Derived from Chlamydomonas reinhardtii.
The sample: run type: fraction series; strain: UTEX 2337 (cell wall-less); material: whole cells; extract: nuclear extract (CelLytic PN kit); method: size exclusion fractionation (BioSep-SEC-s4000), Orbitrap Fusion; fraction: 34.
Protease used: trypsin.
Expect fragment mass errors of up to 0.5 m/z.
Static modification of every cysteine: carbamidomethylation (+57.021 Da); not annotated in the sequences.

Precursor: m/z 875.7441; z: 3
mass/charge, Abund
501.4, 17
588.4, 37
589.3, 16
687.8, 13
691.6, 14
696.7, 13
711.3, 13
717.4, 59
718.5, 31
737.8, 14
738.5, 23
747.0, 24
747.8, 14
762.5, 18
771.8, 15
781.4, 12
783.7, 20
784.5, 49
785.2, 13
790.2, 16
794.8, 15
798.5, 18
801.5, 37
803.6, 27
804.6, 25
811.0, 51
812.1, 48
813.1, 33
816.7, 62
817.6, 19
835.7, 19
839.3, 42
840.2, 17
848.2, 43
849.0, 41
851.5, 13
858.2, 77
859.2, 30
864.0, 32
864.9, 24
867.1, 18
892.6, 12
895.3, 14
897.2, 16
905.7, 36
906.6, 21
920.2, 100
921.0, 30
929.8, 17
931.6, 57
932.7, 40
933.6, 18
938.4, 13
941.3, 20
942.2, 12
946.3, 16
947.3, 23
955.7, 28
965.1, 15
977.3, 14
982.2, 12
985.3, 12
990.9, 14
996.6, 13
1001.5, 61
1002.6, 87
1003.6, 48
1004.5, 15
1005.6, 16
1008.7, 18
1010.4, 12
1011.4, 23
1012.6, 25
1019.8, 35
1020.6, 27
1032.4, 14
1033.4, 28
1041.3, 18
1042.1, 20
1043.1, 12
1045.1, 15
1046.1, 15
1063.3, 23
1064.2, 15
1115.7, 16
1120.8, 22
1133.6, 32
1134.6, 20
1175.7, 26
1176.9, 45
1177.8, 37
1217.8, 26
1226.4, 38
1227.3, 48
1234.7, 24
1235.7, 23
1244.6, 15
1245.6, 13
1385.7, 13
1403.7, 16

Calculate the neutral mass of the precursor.
Result 2624.210 Da; calc: (m/z − 1.00728) × 3.

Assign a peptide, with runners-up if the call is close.
VRDIGCSVDNGAFTMADVESNIVR
Estimated confidence: very strong

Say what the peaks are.
501.4 -> y4, 588.4 -> y5, 717.4 -> y6, 816.7 -> y7, 931.6 -> y8, 1002.6 -> y9, 1133.6 -> y10, 1234.7 -> y11, 691.6 -> y12++, 1244.6 -> b12, 848.2 -> b16++, 905.7 -> b17++, 1019.8 -> b19++, 1176.9 -> b22++, 1226.4 -> b23++, 798.5 -> y7-H2O, 1115.7 -> y10-H2O, 589.3 -> y5 iso1, 718.5 -> y6 iso1, 817.6 -> y7 iso1, 932.7 -> y8 iso1, 1003.6 -> y9 iso1, 1134.6 -> y10 iso1, 1235.7 -> y11 iso1, 1245.6 -> b12 iso1

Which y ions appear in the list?
y4, y5, y6, y7, y8, y9, y10, y11 and y12.